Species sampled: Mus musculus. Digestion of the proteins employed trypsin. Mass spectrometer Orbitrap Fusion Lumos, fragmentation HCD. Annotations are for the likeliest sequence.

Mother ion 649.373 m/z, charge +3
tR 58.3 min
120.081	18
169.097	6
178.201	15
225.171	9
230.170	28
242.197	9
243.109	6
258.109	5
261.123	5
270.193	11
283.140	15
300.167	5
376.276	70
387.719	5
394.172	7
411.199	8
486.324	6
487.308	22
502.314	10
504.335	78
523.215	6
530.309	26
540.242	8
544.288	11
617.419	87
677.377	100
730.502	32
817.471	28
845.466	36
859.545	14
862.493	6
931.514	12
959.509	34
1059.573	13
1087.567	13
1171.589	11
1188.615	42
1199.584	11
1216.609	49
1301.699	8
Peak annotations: immonium F 120.08, PA internal 169.10, cleaved tag 230.17, a2 242.20, NQ internal 243.11, QE internal 258.11, PY internal 261.12, b2 270.19, PAN internal 283.14, y1 376.28, b6^2 387.72, PANQ internal 411.20, y2-H2O 486.32, y2-NH3 487.31, a4 502.31, y2 504.34, b4 530.31, PANQE internal 540.24, b9^2 544.29, y3 617.42, b5 677.38, y4 730.50, a7 817.47, b7 845.47, y5 859.55, a8 931.51, b8 959.51, a9 1059.57, b9 1087.57, a10 1188.62, b10-NH3 1199.58, b10 1216.61
Rank 1: RIPYFPANQEILQK(+229.16) [99%]
Intensity explained: 92%
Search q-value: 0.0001
Species: Mus musculus
Neutral mass: 1945.097 Da
Residues the ladder does not order: R1-I2, P3-Y4